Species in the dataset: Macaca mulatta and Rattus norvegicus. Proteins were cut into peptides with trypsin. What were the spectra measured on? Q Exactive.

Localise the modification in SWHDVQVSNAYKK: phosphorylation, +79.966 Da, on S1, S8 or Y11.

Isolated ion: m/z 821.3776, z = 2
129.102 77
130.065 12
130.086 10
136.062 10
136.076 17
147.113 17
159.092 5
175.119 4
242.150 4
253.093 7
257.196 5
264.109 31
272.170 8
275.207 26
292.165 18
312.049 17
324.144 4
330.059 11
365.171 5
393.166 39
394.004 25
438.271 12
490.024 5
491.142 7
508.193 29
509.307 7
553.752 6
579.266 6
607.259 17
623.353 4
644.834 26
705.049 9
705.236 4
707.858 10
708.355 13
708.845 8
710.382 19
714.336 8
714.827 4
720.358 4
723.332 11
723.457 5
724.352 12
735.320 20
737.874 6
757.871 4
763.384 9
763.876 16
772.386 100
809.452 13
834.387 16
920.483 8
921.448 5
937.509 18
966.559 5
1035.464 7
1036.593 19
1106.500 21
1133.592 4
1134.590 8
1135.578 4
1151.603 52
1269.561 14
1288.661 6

S[+79.9663]WHDVQVSNAYKK, with S1 as the site. y11++ at 644.834, y6 at 710.382 and y10 at 1151.603 can be matched with the modification on S1, but not with it on S8. S1 fits y11++ at 644.834, y6 at 710.382 and y10 at 1151.603; the alternative, Y11, fails to.

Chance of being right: 99%
Assignments: {"129.102": "y1-H2O", "130.086": "y1-NH3", "136.076": "imm(Y)", "147.113": "y1", "159.092": "imm(W)", "253.093": "internal HD", "257.196": "y2-H2O", "275.207": "y2", "292.165": "internal YK", "324.144": "internal WH", "393.166": "b3-H3PO4", "438.271": "y3", "491.142": "b3", "508.193": "b4-H3PO4", "509.307": "y4", "553.752": "b10-H3PO4++", "607.259": "b5-H3PO4", "623.353": "y5", "644.834": "y11++", "705.236": "b5", "710.382": "y6", "735.320": "b6-H3PO4", "737.874": "y12++", "772.386": "parent-H3PO4++", "809.452": "y7", "834.387": "b7-H3PO4", "920.483": "y8-NH3", "937.509": "y8", "1035.464": "b9-H3PO4", "1106.500": "b10-H3PO4", "1133.592": "y10-H2O", "1151.603": "y10", "1269.561": "b11-H3PO4", "1288.661": "y11"}